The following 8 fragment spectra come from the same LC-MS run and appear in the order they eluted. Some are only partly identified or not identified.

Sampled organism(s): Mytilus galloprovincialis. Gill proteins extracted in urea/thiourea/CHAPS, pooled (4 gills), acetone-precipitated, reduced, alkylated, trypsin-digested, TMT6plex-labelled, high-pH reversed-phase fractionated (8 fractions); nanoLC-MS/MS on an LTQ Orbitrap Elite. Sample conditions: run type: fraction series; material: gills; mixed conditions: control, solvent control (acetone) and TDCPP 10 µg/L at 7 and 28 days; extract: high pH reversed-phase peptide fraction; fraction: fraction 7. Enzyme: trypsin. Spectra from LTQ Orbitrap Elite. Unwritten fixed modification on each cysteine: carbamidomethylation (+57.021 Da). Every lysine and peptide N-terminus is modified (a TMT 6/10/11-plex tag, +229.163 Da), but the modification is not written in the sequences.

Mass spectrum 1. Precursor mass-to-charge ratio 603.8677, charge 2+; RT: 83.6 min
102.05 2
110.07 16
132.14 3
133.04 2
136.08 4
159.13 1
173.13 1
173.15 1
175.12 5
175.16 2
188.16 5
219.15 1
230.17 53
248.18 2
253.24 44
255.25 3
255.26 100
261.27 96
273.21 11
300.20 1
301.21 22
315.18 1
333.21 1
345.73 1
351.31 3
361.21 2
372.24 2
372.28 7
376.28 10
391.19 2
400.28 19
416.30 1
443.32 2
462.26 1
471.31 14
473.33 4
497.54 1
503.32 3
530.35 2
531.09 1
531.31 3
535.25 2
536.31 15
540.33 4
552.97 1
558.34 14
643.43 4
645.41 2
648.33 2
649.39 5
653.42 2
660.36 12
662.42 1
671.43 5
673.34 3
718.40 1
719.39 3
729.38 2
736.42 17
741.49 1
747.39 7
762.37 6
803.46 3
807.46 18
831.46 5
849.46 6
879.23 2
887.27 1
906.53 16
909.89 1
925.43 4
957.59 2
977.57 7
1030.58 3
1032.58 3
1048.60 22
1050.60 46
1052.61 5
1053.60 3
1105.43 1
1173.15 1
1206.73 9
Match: AVASLCK
Conf.: very high
Annotation: 133.04 = imm. C(cam); 230.17 = tag ion; 273.21 = a1; 301.21 = b1; 372.28 = a2; 376.28 = y1; 400.28 = b2; 443.32 = a3; 471.31 = b3; 530.35 = a4; 536.31 = y2; 540.33 = b4-H2O; 558.34 = b4; 643.43 = a5; 649.39 = y3; 653.42 = b5-H2O; 671.43 = b5; 718.40 = y4-H2O; 719.39 = y4-NH3; 736.42 = y4; 803.46 = a6; 807.46 = y5; 831.46 = b6; 906.53 = y6; 1206.73 = precursor

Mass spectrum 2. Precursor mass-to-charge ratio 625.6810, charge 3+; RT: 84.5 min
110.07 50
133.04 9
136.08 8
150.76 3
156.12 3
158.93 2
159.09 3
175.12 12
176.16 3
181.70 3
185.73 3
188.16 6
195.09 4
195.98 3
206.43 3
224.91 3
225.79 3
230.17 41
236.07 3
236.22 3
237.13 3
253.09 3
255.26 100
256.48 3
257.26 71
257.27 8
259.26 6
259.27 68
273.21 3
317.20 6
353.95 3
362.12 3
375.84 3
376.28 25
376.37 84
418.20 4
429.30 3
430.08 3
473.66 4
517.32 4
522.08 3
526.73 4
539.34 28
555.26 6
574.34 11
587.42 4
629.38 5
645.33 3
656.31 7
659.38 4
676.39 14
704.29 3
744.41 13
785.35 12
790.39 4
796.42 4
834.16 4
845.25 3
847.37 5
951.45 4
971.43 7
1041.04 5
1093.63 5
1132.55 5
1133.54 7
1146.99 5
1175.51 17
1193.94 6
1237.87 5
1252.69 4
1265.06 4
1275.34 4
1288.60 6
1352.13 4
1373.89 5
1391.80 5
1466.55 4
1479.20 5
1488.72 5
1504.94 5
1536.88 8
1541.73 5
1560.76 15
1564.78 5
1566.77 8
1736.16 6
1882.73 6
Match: KIGFWETHGGER
Conf.: high
Annotation: 110.07 = imm. H; 159.09 = imm. W; 175.12 = y1; 230.17 = tag ion; 418.20 = y4; 555.26 = y5; 587.42 = b1; 656.31 = y6; 785.35 = y7; 971.43 = y8; 1175.51 = y10; 1288.60 = y11

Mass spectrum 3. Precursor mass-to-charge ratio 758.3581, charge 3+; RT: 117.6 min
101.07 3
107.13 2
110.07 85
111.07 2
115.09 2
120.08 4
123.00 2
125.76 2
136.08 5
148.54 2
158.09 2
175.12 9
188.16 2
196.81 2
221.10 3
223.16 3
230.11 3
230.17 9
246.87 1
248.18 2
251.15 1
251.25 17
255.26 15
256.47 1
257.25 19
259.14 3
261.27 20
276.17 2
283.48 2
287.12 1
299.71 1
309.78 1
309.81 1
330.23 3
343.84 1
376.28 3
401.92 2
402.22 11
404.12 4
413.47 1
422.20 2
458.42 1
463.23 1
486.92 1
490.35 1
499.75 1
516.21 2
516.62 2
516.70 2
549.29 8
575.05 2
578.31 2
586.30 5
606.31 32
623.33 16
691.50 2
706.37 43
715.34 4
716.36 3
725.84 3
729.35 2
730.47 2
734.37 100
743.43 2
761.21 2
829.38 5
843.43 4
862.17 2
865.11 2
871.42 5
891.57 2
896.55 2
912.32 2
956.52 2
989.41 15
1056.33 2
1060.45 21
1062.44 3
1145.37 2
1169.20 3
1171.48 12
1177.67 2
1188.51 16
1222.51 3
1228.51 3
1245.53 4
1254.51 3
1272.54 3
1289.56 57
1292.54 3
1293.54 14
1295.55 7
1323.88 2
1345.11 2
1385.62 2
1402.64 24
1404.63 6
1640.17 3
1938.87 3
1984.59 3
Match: GDFGQHLTQACNEFYTR
Conf.: very high
Annotation: 101.07 = imm. Q; 110.07 = imm. H; 120.08 = imm. F; 136.08 = imm. Y; 158.09 = y1-NH3; 175.12 = y1; 223.16 = int(HL-CO); 230.11 = int(TQ); 230.17 = tag ion; 251.15 = int(HL); 259.14 = y2-NH3; 276.17 = y2; 402.22 = b2; 404.12 = int(CNE); 422.20 = y3-NH3; 549.29 = b3; 578.31 = a4; 586.30 = y4; 606.31 = b4; 706.37 = a5; 715.34 = y5; 716.36 = b5-H2O; 734.37 = b5; 829.38 = y6; 843.43 = a6; 871.42 = b6; 989.41 = y7; 1060.45 = y8; 1171.48 = y9-NH3; 1188.51 = y9; 1272.54 = y10-NH3; 1289.56 = y10; 1385.62 = y11-NH3; 1402.64 = y11

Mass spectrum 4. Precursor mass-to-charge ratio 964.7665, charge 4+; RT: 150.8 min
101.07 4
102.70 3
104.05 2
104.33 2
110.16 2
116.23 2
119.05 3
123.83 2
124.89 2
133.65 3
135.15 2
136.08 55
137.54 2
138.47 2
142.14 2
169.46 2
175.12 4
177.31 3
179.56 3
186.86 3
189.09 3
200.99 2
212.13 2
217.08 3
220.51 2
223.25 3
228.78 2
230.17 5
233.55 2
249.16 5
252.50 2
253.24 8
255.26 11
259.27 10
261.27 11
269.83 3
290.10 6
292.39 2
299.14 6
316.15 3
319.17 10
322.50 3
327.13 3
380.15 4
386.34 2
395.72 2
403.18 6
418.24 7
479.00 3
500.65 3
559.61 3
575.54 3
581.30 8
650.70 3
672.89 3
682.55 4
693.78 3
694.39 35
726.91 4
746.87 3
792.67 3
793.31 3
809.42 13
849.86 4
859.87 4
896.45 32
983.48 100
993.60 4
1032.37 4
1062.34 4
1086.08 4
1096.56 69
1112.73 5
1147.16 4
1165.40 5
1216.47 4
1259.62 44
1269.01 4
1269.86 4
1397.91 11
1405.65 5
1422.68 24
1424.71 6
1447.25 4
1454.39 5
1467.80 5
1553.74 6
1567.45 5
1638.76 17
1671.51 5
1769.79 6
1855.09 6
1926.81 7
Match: VKKPEQPLYSTQMSEYYLSSDLYVGSR
Conf.: very high
Annotation: 101.07 = imm. Q; 104.05 = imm. M; 136.08 = imm. Y; 175.12 = y1; 189.09 = int(ST); 217.08 = int(SE); 230.17 = tag ion; 290.10 = int(SSD); 299.14 = int(YY-CO); 316.15 = int(SDL); 319.17 = y3; 327.13 = int(YY); 380.15 = int(SEY); 403.18 = int(LSSD); 418.24 = y4; 581.30 = y5; 694.39 = y6; 809.42 = y7; 896.45 = y8; 983.48 = y9; 1096.56 = y10; 1259.62 = y11; 1269.86 = b5; 1397.91 = b6; 1405.65 = y12-NH3; 1422.68 = y12; 1638.76 = y14; 1769.79 = y15

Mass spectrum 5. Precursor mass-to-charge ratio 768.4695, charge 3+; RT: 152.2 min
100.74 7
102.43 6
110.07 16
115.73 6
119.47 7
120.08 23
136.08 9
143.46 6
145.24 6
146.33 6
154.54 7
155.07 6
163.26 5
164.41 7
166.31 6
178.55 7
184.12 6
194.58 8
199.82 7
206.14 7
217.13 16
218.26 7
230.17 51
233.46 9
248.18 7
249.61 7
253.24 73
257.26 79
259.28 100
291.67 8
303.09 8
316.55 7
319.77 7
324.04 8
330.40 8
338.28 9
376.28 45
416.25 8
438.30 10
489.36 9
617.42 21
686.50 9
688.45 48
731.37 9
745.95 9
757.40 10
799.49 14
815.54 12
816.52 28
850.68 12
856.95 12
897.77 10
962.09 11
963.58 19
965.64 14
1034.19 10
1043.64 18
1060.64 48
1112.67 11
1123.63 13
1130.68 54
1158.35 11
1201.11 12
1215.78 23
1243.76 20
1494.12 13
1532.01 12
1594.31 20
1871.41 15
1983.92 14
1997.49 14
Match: KLDVESLPFQAQIK
Conf.: very high
Annotation: 120.08 = imm. F; 230.17 = tag ion; 376.28 = y1; 489.36 = y2; 617.42 = y3; 688.45 = y4; 799.49 = y5-NH3; 815.54 = b3; 816.52 = y5; 963.58 = y6; 1043.64 = b5; 1060.64 = y7; 1112.67 = b6-H2O; 1130.68 = b6; 1215.78 = a7; 1243.76 = b7

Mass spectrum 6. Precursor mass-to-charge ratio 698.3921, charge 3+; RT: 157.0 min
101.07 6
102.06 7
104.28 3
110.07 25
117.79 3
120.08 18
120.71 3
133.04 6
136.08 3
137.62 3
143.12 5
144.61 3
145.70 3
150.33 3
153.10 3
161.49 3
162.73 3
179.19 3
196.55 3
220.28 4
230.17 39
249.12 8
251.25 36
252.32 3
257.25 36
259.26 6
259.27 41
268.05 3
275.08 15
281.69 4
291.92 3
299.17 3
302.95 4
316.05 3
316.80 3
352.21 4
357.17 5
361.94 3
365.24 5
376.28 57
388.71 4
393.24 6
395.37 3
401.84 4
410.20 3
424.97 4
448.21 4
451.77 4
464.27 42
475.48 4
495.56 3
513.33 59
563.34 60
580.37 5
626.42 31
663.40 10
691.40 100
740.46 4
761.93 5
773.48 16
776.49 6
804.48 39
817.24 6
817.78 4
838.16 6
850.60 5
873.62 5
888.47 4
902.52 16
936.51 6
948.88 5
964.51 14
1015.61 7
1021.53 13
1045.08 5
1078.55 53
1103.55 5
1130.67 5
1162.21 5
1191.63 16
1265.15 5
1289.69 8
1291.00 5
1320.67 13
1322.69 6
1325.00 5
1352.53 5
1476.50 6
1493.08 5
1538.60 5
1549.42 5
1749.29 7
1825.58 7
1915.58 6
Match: YAVQICGGLEFLHK
Conf.: very high
Annotation: 101.07 = imm. Q; 102.06 = imm. E; 110.07 = imm. H; 120.08 = imm. F; 133.04 = imm. C(cam); 136.08 = imm. Y; 230.17 = tag ion; 275.08 = int(CGG); 299.17 = int(AVQ); 357.17 = int(GGLE); 365.24 = a1; 376.28 = y1; 393.24 = b1; 451.77 = y5²⁺; 464.27 = b2; 513.33 = y2; 563.34 = b3; 626.42 = y3; 663.40 = a4; 691.40 = b4; 773.48 = y4; 776.49 = a5; 804.48 = b5; 902.52 = y5; 936.51 = a6; 964.51 = b6; 1015.61 = y6; 1021.53 = b7; 1078.55 = b8; 1191.63 = b9; 1289.69 = y9; 1320.67 = b10

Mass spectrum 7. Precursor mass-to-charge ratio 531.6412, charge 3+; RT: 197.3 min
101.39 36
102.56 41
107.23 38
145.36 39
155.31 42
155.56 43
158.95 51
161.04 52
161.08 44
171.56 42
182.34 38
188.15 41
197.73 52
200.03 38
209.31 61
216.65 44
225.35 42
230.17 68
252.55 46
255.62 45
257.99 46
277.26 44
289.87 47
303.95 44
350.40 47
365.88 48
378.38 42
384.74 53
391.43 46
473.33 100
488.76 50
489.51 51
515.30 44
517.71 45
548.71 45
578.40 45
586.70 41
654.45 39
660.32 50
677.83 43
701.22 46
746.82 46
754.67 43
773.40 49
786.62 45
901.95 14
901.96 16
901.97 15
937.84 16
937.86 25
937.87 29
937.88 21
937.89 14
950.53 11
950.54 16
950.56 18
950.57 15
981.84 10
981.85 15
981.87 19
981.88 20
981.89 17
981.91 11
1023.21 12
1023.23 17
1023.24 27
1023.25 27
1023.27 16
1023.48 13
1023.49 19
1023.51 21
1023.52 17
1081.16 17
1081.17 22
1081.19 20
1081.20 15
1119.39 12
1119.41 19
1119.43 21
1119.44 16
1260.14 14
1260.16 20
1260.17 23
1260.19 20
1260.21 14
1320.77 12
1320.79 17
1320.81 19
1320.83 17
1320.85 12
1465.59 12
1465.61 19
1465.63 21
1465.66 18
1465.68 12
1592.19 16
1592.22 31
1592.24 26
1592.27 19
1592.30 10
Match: WDELFSIPK
Conf.: moderate
Annotation: 230.17 = tag ion; 473.33 = y2; 660.32 = b3; 773.40 = b4

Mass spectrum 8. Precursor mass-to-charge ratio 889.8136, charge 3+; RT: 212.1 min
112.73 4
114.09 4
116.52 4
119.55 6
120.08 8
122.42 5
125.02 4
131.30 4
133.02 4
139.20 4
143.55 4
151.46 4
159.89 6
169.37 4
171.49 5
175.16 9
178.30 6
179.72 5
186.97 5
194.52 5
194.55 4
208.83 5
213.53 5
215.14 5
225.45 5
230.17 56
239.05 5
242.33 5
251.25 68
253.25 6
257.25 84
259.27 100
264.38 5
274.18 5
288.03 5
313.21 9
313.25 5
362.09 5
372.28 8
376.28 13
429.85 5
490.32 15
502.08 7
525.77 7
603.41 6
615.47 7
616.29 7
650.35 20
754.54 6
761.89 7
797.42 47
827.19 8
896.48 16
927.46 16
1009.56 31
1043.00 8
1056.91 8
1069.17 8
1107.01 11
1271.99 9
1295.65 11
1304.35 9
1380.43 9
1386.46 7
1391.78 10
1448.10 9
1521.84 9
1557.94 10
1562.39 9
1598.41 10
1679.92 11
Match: M(ox)LQEDELRDAVLLVFCNK
Conf.: high
Annotation: 120.08 = imm. F; 230.17 = tag ion; 376.28 = y1; 490.32 = y2; 650.35 = y3; 797.42 = y4; 896.48 = y5; 927.46 = b6-CH4SO; 1009.56 = y6